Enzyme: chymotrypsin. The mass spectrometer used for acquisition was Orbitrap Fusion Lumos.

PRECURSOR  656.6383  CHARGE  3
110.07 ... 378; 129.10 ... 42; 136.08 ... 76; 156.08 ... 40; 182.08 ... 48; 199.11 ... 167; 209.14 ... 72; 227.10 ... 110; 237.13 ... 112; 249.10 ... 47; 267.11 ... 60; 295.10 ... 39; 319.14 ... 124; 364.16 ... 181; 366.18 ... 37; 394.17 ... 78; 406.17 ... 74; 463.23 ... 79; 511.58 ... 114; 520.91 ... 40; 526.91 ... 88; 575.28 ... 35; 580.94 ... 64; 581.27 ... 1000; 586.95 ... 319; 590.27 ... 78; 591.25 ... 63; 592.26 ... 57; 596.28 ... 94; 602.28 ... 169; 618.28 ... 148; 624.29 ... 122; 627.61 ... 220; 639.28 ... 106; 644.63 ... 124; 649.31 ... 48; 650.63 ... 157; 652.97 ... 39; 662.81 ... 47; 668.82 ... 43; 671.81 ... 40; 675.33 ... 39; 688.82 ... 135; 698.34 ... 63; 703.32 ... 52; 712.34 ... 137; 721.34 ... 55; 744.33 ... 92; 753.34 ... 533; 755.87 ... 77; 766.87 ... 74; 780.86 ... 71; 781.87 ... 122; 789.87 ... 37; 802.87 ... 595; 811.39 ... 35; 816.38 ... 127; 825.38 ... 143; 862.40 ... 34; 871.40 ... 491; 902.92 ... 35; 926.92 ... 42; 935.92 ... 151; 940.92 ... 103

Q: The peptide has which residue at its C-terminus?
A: It is tyrosine (Y).

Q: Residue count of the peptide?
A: It contains 16 residues.

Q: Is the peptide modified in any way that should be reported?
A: Negative.

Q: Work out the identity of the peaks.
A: y1 +Y (182.08); y2 +H (319.14); y3 +S (406.17); y5 +GQ (591.25); y10++ (639.28); y11++ +V (688.82); y12++ +E (753.34); y13++ +V (802.87); y14++ +H (871.40); y14+++ (581.27); y15++ +E (935.92); y15+++ (624.29); b2 +PE (227.10); b3 +H (364.16); b4 +V (463.23); b5 +E (592.26); b13++ (781.87); b14++ +S (825.38); y12-H2O++ (744.33); y14-H2O++ (862.40); y15-H2O++ (926.92); b14-H2O++ (816.38); a2 (199.11); precursor-H2O+++ (650.63); int HV-CO (209.14); int HV (237.13); int EH-H2O (249.10); int EH (267.11); int EHV (366.18); immonium H (110.07); immonium Y (136.08)

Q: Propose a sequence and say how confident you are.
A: PEHVEVYERTHGQSHY, confident